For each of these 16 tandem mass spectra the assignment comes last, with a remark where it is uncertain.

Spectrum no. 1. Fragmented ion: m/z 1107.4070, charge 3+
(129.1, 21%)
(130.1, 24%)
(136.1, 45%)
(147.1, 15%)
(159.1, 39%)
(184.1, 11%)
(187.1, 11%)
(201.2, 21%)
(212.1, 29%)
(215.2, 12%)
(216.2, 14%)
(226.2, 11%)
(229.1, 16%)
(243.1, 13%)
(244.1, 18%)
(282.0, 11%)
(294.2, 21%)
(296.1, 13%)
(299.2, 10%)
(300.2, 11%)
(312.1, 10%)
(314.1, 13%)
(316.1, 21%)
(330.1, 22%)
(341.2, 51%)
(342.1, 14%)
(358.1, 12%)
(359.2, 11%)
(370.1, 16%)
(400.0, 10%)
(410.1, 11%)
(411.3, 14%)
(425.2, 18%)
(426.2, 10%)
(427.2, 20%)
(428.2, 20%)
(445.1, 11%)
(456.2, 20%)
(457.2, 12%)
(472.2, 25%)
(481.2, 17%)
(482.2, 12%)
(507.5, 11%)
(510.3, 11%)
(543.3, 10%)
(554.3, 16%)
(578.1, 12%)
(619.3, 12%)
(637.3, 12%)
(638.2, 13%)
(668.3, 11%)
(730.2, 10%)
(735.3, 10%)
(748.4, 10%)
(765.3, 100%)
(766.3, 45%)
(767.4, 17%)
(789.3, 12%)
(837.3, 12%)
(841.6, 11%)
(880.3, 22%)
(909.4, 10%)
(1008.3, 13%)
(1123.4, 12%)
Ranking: unidentified

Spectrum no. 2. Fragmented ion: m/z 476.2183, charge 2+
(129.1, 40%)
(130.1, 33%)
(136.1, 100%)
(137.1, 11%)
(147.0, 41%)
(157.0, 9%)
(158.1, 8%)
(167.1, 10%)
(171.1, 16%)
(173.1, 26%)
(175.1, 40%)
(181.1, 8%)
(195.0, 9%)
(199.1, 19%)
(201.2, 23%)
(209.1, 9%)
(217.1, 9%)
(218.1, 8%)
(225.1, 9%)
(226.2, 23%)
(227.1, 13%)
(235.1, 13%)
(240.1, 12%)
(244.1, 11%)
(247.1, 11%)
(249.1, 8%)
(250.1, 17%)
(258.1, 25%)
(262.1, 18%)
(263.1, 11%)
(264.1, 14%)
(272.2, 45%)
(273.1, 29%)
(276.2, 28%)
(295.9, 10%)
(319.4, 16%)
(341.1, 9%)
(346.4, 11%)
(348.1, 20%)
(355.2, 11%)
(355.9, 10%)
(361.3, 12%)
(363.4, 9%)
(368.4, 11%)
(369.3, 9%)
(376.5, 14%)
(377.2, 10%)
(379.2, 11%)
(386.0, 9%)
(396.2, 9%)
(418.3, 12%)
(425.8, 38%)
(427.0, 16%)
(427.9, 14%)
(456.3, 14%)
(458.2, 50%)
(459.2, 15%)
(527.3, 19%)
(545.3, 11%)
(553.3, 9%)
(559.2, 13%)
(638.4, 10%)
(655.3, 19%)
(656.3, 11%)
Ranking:
#1 TPQS[+79.9663]PVSR | probable
#2 T[+79.9663]PQSPVSR | unlikely
The peaks do not settle the modification site.
Chemical formula: C36H63N12O16P; Cleavages seen: 6 of 7
Assigned peaks, taking the likeliest candidate: {"175.1": "y1", "262.1": "y2", "361.3": "y3", "458.2": "y4", "425.8": "y7++", "199.1": "b2", "527.3": "y5-H3PO4", "655.3": "y6-H3PO4", "181.1": "b2-H2O", "396.2": "b4-H3PO4", "171.1": "a2", "459.2": "y4 M+1", "656.3": "y6-H3PO4 M+1"}

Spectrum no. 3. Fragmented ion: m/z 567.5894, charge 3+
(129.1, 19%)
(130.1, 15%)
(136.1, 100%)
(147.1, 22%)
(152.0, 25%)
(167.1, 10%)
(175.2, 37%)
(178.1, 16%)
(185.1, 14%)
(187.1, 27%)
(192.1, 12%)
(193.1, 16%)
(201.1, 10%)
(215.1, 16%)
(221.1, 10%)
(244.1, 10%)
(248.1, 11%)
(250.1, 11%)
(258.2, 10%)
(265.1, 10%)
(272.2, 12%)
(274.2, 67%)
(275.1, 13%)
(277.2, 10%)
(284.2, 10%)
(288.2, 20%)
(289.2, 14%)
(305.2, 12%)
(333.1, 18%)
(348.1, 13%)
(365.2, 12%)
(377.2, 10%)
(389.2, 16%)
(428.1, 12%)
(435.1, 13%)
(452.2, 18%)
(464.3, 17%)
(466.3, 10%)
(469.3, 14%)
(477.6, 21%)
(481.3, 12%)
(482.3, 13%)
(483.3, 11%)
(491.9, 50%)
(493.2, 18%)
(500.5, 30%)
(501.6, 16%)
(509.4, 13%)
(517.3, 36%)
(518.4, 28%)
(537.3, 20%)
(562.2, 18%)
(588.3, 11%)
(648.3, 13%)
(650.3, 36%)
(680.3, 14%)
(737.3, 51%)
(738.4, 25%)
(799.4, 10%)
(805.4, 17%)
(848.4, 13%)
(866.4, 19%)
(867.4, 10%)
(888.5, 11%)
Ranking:
#1 TLS[+79.9663]PTPSAEGYQDVR | likely
#2 TLSPT[+79.9663]PSAEGYQDVR | unlikely
The peaks do not settle the modification site.
Assigned peaks, taking the likeliest candidate: {"175.2": "y1", "274.2": "y2", "389.2": "y3", "517.3": "y4", "680.3": "y5", "737.3": "y6", "866.4": "y7", "469.3": "y8++", "215.1": "b2", "284.2": "b3-H3PO4", "482.3": "b5-H3PO4", "562.2": "b5-H2O", "136.1": "Imm-Y", "738.4": "y6 M+1", "867.4": "y7 M+1"}

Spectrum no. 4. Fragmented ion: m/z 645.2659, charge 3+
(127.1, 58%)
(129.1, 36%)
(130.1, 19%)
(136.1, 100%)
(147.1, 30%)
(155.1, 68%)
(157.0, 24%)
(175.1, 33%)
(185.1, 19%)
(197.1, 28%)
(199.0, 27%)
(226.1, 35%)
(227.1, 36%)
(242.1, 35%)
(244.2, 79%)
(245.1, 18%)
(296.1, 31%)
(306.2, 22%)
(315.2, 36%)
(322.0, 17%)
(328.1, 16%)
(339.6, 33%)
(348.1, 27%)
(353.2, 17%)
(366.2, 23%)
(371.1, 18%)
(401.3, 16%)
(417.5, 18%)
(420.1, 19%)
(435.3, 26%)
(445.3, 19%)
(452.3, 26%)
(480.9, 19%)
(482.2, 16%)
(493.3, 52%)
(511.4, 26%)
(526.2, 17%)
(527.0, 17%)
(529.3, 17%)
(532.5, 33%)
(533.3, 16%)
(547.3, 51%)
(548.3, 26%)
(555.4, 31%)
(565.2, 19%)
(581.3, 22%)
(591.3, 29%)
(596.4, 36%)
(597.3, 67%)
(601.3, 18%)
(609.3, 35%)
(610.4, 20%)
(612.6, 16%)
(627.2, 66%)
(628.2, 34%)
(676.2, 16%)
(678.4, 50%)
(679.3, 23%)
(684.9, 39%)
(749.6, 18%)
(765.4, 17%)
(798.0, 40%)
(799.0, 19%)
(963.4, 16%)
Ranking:
#1 GPSPEGSSSSES[+79.9663]SPEHAPK | possible
#2 GPSPEGSSSSESS[+79.9663]PEHAPK | unlikely
#3 GPSPEGSSSS[+79.9663]ESSPEHAPK | unlikely
The peaks do not settle the modification site.
Assigned peaks, taking the likeliest candidate: {"147.1": "y1", "244.2": "y2", "315.2": "y3", "452.3": "y4", "581.3": "y5", "678.4": "y6", "765.4": "y7", "565.2": "y16+++", "155.1": "b2", "242.1": "b3", "129.1": "y1-H2O", "226.1": "y2-H2O", "435.3": "y4-NH3", "963.4": "y9-H3PO4", "482.2": "y9-H3PO4++", "684.9": "y14-H3PO4++", "749.6": "y15-H3PO4++", "127.1": "a2", "798.0": "y16-H3PO4++ or y15++", "679.3": "y6 M+1"}

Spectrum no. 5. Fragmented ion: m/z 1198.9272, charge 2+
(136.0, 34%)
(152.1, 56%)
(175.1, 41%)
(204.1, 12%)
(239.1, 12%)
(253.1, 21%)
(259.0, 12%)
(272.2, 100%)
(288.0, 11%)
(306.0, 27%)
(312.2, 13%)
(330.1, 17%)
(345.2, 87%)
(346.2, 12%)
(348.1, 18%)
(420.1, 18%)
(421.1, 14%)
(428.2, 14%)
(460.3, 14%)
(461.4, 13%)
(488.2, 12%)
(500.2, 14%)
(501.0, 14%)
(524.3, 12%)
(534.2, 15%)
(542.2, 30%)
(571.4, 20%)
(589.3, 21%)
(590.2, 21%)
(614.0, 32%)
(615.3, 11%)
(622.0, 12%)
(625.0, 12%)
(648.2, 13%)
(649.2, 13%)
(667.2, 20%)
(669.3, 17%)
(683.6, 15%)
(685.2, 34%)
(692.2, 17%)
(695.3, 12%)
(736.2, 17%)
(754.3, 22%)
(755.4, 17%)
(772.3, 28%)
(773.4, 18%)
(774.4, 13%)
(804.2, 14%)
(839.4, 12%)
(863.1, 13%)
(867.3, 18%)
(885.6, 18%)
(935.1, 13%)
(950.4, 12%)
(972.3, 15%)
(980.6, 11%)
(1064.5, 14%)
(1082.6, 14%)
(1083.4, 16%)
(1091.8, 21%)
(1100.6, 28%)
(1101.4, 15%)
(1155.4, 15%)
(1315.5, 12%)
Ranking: no reliable match

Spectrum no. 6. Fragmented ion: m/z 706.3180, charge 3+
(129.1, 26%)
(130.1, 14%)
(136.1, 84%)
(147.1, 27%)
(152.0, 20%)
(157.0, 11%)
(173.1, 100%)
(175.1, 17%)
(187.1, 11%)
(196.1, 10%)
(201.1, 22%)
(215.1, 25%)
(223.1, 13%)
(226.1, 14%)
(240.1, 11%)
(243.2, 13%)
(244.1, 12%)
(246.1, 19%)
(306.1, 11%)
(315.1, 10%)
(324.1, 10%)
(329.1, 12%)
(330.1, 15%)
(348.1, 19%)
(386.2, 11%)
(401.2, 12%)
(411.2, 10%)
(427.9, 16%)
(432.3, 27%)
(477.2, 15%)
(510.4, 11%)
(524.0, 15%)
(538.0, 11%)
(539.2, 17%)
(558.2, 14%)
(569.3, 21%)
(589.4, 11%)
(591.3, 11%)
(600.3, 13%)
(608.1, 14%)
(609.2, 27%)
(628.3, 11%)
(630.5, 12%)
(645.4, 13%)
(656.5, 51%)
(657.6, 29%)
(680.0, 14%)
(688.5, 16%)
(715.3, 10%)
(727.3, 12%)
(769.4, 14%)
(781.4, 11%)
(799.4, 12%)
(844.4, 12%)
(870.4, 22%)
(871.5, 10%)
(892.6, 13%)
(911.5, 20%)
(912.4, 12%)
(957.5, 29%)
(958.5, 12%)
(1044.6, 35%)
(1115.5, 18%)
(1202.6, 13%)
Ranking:
#1 SIQGSS[+79.9663]TSSSASSTLSHGEVK | unlikely
#2 SIQGS[+79.9663]STSSSASSTLSHGEVK | unlikely
#3 SIQGSSTS[+79.9663]SSASSTLSHGEVK | unlikely
#4 SIQGSST[+79.9663]SSSASSTLSHGEVK | unlikely
The peaks do not settle the modification site.
Assigned peaks, taking the likeliest candidate: {"147.1": "y1", "246.1": "y2", "432.3": "y4", "569.3": "y5", "656.5": "y6", "769.4": "y7", "870.4": "y8", "957.5": "y9", "1044.6": "y10", "1115.5": "y11", "558.2": "y11++", "1202.6": "y12", "645.4": "y13++", "201.1": "b2", "329.1": "b3", "386.2": "b4", "173.1": "a2", "657.6": "y6 M+1", "871.5": "y8 M+1", "958.5": "y9 M+1"}

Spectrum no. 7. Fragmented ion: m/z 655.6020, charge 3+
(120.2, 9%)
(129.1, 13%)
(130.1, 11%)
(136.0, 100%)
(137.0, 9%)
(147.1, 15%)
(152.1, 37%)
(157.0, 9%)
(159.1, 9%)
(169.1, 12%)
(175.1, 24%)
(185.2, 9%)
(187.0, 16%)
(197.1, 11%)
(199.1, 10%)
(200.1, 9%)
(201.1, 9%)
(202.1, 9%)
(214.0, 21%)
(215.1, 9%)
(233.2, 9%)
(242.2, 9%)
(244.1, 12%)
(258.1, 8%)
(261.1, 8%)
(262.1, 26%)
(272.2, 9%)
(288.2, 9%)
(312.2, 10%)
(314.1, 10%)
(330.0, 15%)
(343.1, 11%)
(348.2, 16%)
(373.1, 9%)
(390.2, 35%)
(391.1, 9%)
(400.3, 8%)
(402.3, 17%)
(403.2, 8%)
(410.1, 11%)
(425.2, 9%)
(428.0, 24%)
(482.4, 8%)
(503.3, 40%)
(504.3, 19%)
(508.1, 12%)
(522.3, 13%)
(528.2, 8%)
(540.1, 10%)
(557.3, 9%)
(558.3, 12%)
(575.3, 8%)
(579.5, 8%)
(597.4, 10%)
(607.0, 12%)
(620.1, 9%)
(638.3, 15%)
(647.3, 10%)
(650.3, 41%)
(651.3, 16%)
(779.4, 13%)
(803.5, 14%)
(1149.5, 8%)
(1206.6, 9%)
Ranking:
#1 VNSSGESGGES[+79.9663]DEFLQSR | probable
Chemical formula: C75H118N23O37P; Cleavages seen: 7 of 17
Assigned peaks: {"175.1": "y1", "262.1": "y2", "390.2": "y3", "503.3": "y4", "650.3": "y5", "779.4": "y6", "214.0": "b2", "157.0": "y1-H2O", "244.1": "y2-H2O", "1149.5": "y10-H3PO4", "575.3": "y10-H3PO4++", "647.3": "y12-H3PO4++", "197.1": "b2-NH3", "803.5": "b16-H3PO4++", "391.1": "y3 M+1", "651.3": "y5 M+1"}

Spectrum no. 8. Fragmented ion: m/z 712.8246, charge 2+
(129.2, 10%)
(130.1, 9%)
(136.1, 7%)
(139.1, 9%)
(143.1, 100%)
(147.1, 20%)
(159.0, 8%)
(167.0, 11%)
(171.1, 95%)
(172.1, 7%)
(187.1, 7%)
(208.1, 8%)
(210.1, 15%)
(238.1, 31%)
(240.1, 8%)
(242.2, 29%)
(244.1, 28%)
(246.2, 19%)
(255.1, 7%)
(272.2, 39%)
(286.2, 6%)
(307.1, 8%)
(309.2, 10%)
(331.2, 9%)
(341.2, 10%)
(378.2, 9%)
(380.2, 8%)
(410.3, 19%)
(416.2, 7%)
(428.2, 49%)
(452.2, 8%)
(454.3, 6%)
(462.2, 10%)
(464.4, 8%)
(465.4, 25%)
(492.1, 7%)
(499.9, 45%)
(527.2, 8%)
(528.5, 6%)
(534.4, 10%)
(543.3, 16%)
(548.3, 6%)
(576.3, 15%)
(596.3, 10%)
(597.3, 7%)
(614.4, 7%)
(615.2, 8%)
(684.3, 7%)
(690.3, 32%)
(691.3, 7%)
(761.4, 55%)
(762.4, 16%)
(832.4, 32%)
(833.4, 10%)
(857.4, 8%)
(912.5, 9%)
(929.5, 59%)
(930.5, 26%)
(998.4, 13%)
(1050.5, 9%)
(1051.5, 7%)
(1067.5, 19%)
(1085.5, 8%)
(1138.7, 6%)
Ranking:
#1 AVASS[+79.9663]PAANNSEVK | probable
#2 AVAS[+79.9663]SPAANNSEVK | unlikely
The peaks do not settle the modification site.
Chemical formula: C55H94N17O25P; Cleavages seen: 11 of 13
Assigned peaks, taking the likeliest candidate: {"147.1": "y1", "246.2": "y2", "462.2": "y4", "576.3": "y5", "690.3": "y6", "761.4": "y7", "832.4": "y8", "929.5": "y9", "465.4": "y9++", "171.1": "b2", "242.2": "b3", "1050.5": "b11", "129.2": "y1-H2O", "912.5": "y9-NH3", "998.4": "y10-H3PO4", "499.9": "y10-H3PO4++", "1085.5": "y11-H3PO4", "543.3": "y11-H3PO4++", "143.1": "a2", "691.3": "y6 M+1", "762.4": "y7 M+1", "833.4": "y8 M+1", "930.5": "y9 M+1", "1051.5": "b11 M+1"}

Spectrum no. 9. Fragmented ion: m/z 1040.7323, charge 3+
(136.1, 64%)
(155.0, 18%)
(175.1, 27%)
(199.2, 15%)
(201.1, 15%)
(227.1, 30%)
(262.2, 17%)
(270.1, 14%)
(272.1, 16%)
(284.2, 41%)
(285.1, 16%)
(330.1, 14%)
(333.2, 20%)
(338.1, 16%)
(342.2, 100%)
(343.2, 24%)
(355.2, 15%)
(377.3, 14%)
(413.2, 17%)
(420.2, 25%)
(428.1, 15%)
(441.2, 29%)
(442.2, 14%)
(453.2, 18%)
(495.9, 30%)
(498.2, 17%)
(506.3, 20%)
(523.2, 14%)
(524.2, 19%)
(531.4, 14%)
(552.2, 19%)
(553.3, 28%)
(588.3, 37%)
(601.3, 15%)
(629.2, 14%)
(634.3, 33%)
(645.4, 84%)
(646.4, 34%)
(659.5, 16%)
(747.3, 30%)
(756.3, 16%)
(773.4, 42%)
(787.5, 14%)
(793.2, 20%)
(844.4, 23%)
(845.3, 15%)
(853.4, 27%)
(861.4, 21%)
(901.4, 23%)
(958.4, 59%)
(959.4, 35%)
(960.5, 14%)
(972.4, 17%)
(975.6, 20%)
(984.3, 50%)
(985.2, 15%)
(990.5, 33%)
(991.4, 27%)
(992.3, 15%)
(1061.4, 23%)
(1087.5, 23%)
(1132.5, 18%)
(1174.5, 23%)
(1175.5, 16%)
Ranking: no peptide assigned

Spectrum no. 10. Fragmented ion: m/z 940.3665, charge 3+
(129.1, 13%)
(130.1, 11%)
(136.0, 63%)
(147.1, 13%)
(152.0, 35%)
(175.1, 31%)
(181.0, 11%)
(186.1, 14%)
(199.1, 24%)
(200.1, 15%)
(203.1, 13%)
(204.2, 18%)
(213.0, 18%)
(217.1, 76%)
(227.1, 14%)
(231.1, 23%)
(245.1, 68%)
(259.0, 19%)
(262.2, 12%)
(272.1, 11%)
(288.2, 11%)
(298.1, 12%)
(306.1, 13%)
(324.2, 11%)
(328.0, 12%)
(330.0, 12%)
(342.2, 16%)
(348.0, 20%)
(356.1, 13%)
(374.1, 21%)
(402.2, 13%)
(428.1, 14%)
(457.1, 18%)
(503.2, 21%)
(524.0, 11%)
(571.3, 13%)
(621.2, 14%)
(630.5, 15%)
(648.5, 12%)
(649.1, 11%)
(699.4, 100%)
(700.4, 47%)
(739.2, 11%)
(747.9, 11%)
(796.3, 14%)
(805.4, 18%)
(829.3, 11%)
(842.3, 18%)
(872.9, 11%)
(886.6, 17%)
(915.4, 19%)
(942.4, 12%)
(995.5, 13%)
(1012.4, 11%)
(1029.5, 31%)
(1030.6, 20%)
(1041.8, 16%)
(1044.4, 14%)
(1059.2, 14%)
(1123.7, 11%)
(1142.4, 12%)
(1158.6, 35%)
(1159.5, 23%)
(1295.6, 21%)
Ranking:
#1 DEETEESEYDS[+79.9663]EHENSEPVTNIR at M+1 | probable
#2 DEETEES[+79.9663]EYDSEHENSEPVTNIR at M+1 | unlikely
The peaks do not settle the modification site.
Chemical formula: C110H165N30O55P; Cleavages seen: 12 of 22
Assigned peaks, taking the likeliest candidate: {"175.1": "y1", "288.2": "y2", "402.2": "y3", "503.2": "y4", "699.4": "y6", "915.4": "y8", "1029.5": "y9", "1158.6": "y10", "1295.6": "y11", "648.5": "y11++", "796.3": "y13++", "245.1": "b2", "374.1": "b3", "227.1": "b2-H2O", "356.1": "b3-H2O", "457.1": "b4-H2O", "217.1": "a2", "886.6": "y15-H3PO4++ or b14-H2O++", "136.0": "Imm-Y", "700.4": "y6 M+1", "1030.6": "y9 M+1", "1159.5": "y10 M+1"}

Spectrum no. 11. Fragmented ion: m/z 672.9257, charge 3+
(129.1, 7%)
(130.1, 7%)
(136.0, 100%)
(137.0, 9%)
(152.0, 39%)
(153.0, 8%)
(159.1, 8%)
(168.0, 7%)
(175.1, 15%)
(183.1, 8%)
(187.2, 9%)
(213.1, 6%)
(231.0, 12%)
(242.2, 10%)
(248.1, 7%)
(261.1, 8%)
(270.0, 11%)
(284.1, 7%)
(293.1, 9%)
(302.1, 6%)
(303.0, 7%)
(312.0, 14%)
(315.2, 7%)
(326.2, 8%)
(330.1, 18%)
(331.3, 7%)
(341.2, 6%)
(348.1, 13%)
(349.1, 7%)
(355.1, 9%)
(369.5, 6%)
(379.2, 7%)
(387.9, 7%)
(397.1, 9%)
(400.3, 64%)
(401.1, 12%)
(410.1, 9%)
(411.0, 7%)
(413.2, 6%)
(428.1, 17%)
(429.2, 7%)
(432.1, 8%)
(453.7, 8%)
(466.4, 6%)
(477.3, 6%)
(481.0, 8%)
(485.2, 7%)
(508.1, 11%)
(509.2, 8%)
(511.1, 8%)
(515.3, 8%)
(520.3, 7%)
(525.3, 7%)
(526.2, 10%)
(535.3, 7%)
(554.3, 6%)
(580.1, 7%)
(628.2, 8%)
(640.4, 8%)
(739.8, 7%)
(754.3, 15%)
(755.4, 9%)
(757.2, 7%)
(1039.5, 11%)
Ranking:
#1 SS[+79.9663]LAET[+79.9663]LDSTGS[+79.9663]LDPQR | unlikely
#2 SS[+79.9663]LAETLDS[+79.9663]TGS[+79.9663]LDPQR | unlikely
#3 S[+79.9663]SLAET[+79.9663]LDSTGS[+79.9663]LDPQR | unlikely
#4 S[+79.9663]SLAETLDS[+79.9663]TGS[+79.9663]LDPQR | unlikely
The peaks do not settle the modification site.
Assigned peaks, taking the likeliest candidate: {"175.1": "y1", "303.0": "y2", "152.0": "y2++", "400.3": "y3", "515.3": "y4", "628.2": "y5", "477.3": "y8++", "754.3": "y7-H3PO4", "270.0": "b3-H3PO4", "341.2": "b4-H3PO4", "401.1": "y3 M+1", "755.4": "y7-H3PO4 M+1"}

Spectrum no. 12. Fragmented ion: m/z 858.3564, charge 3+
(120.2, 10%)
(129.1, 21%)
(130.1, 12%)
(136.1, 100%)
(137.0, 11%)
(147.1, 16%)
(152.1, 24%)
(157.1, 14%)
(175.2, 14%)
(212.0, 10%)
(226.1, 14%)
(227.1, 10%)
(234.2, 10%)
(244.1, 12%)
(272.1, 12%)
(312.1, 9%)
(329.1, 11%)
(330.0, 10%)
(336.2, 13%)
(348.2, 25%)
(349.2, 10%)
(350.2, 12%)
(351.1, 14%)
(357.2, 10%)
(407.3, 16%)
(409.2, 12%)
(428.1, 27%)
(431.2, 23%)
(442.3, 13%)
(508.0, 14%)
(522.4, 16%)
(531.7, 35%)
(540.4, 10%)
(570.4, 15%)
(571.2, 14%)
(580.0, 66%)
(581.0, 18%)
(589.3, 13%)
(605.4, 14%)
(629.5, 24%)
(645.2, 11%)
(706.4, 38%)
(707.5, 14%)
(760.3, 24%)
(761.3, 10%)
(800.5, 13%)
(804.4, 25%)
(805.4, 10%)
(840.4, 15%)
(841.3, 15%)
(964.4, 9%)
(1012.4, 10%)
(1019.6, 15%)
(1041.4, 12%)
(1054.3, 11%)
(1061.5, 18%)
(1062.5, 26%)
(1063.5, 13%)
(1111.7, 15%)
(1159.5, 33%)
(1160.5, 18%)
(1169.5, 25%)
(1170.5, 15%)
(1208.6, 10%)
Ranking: unidentified

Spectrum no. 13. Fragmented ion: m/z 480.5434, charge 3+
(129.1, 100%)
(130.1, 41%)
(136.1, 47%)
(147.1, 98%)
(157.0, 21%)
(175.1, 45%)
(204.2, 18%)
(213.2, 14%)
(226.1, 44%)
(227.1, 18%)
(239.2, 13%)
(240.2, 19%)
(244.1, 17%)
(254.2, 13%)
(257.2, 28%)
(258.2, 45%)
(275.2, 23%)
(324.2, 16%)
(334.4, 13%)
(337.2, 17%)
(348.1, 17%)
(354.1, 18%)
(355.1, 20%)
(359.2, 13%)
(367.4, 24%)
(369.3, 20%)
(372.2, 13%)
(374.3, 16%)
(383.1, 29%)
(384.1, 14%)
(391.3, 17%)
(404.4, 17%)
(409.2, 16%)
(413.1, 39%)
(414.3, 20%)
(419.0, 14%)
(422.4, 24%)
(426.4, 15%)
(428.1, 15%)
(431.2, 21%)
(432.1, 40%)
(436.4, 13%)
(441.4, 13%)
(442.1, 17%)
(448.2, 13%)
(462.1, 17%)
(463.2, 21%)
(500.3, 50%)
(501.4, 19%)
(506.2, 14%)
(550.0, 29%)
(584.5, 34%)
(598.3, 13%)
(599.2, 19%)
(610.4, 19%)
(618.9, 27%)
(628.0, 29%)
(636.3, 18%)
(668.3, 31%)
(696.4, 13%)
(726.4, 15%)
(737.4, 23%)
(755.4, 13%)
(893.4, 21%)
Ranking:
#1 SSS[+79.9663]SERPEPQQK | possible
#2 SS[+79.9663]SSERPEPQQK | unlikely
#3 SSSS[+79.9663]ERPEPQQK | unlikely
#4 S[+79.9663]SSSERPEPQQK | unlikely
The peaks do not settle the modification site.
Assigned peaks, taking the likeliest candidate: {"275.2": "y2", "500.3": "y4", "726.4": "y6", "442.1": "y7++", "506.2": "y8++", "550.0": "y9++", "175.1": "b2", "129.1": "y1-H2O", "257.2": "y2-H2O", "584.5": "y10-H3PO4++", "628.0": "y11-H3PO4++", "157.0": "b2-H2O", "244.1": "b3-H3PO4", "598.3": "b11-H3PO4++", "147.1": "y1 or a2", "448.2": "p-H3PO4+++", "501.4": "y4 M+1"}

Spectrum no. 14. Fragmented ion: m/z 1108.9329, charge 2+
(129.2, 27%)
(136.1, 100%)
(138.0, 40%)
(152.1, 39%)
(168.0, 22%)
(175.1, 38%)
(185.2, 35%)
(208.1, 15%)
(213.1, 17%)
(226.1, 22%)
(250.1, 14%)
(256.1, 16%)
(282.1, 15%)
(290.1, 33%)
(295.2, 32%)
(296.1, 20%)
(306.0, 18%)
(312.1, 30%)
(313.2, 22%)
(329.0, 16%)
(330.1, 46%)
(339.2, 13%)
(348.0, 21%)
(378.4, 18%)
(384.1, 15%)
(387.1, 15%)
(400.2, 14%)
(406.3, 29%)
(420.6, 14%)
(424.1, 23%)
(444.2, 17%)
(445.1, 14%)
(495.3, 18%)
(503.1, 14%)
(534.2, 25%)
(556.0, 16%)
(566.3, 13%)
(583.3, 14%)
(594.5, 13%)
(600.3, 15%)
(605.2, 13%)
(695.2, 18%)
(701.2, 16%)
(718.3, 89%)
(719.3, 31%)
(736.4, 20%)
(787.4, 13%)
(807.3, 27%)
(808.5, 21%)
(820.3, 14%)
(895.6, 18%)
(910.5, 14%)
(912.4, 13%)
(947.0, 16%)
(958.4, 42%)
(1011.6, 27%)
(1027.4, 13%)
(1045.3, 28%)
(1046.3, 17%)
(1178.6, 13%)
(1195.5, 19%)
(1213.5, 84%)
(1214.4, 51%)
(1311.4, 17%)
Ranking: unidentified

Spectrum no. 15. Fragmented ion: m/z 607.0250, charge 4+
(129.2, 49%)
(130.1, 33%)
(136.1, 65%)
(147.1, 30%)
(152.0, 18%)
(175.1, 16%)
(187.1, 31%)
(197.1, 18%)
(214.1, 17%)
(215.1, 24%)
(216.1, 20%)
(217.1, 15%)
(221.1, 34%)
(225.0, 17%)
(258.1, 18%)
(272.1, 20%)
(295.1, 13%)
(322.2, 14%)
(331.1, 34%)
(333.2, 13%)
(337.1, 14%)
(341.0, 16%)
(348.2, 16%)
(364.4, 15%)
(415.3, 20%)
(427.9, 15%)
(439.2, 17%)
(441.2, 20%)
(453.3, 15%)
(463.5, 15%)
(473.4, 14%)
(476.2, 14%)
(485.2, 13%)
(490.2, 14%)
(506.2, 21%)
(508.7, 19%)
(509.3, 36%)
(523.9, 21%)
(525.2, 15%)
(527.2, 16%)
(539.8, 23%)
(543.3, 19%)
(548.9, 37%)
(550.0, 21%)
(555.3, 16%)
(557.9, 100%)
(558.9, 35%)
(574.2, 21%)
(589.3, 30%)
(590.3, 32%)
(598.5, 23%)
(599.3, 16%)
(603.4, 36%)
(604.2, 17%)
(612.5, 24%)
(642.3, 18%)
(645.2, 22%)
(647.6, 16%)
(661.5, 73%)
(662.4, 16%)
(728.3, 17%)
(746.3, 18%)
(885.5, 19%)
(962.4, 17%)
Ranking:
#1 KEGDGSATTDAAPATS[+79.9663]PKAEEPSK | probable
#2 KEGDGSATTDAAPAT[+79.9663]SPKAEEPSK | unlikely
The peaks do not settle the modification site.
Chemical formula: C96H158N27O44P; Cleavages seen: 10 of 23
Assigned peaks, taking the likeliest candidate: {"147.1": "y1", "331.1": "y3", "589.3": "y5", "295.1": "y5++", "885.5": "y8", "661.5": "y12++", "258.1": "b2", "574.2": "b6", "645.2": "b7", "746.3": "b8", "962.4": "b10", "129.2": "y1-H2O", "642.3": "y6-H2O", "728.3": "b8-H2O"}

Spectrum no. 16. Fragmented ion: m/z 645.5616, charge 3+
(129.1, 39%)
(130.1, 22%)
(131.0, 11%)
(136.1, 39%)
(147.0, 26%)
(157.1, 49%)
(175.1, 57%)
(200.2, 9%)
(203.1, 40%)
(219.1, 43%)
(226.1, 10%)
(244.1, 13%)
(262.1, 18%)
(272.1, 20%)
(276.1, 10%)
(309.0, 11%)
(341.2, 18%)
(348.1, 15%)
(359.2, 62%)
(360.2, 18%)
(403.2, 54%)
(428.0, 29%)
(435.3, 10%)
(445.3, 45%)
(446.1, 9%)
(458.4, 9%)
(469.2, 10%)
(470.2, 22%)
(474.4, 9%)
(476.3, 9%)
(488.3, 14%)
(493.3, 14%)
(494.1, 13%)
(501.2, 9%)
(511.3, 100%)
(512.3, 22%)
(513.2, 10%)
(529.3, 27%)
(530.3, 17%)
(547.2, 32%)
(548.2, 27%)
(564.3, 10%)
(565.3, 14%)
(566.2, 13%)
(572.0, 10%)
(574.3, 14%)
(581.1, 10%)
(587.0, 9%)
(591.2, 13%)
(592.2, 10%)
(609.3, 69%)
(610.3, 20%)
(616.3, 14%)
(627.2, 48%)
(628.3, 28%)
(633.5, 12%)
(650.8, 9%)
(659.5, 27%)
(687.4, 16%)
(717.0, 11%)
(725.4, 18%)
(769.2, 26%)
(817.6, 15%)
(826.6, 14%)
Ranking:
#1 SDS[+79.9663]DSS[+79.9663]HNEEAKEPDK | possible
#2 SDSDS[+79.9663]S[+79.9663]HNEEAKEPDK | unlikely
#3 SDS[+79.9663]DS[+79.9663]SHNEEAKEPDK | unlikely
The peaks do not settle the modification site.
Assigned peaks, taking the likeliest candidate: {"147.0": "y1", "262.1": "y2", "359.2": "y3", "488.3": "y4", "616.3": "y5", "687.4": "y6", "203.1": "b2", "572.0": "b5", "129.1": "y1-H2O", "244.1": "y2-H2O", "341.2": "y3-H2O", "470.2": "y4-H2O", "272.1": "b3-H3PO4", "511.3": "b9-H3PO4++", "175.1": "a2", "360.2": "y3 M+1"}

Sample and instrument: Species sampled: Mus musculus. Instrument used: Orbitrap Fusion Lumos. The fragment scans are low resolution (about ±0.5 m/z).